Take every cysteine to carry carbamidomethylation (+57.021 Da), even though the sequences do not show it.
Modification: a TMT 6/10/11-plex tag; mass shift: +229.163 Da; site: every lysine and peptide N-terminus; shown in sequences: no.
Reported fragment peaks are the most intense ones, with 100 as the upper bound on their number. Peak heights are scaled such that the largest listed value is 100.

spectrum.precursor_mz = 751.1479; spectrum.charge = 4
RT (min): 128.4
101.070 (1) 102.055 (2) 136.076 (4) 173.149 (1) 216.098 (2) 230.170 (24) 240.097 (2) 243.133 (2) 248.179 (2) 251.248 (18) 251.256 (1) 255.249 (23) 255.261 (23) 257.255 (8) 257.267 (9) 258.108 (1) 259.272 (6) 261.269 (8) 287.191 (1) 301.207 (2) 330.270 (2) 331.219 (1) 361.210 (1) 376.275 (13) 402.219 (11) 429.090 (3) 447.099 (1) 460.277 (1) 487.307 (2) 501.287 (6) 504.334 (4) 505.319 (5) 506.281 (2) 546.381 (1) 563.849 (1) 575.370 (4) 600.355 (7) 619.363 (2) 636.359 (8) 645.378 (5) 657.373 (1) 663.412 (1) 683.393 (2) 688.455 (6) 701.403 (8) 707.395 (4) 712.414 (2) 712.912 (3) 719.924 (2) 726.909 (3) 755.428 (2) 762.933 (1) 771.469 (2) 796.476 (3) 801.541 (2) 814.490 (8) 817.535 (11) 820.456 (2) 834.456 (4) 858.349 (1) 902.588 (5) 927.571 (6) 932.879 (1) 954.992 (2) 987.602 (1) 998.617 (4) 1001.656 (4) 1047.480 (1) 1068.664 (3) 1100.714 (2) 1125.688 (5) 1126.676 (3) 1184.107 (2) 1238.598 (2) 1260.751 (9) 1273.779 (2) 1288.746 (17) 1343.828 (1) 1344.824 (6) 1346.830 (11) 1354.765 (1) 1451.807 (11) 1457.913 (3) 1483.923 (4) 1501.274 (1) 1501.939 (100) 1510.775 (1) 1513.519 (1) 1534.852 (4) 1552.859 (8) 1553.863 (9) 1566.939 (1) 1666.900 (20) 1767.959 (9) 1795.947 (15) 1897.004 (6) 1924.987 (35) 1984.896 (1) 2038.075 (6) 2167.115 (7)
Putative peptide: MVKPPGGYYTNEEIEQAMEK (confidence 99%)
Modified residues: only the fixed ones
Intensity explained: 39%
Bonds covered: 17 of 19
Precursor neutral mass: 3000.562 Da
Residues the ladder does not order: P4-G6
Interpreted peaks:
101.070: imm Q
102.055: imm E
136.076: imm Y
230.170: intact tag
361.210: b1
376.275: y1
460.277: b2
487.307: y2-H2O
505.319: y2
636.359: y3
707.395: y4
817.535: b3
1068.664: b6
1125.688: b7
1260.751: a8
1288.746: b8
1451.807: b9
1501.274: precursor²⁺
1534.852: b10-H2O
1552.859: b10
1553.863: b10 13C
1666.900: b11
1767.959: a12
1795.947: b12
1897.004: a13
1924.987: b13
2038.075: b14
2167.115: b15

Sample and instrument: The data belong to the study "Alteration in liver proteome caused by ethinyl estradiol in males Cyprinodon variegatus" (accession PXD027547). Biological source: Cyprinodon variegatus. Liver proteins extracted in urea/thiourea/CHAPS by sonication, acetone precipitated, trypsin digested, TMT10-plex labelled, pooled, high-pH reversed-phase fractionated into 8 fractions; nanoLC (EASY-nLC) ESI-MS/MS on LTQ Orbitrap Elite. Conditions of this sample: run type: fraction series; material: liver; sex: male; TMT mix: 5 ethinyl estradiol 100 ng/L pools and 5 solvent control (DMSO) pools; time: 7 days exposure. Digestion protease: trypsin. MS/MS acquired on LTQ Orbitrap Elite.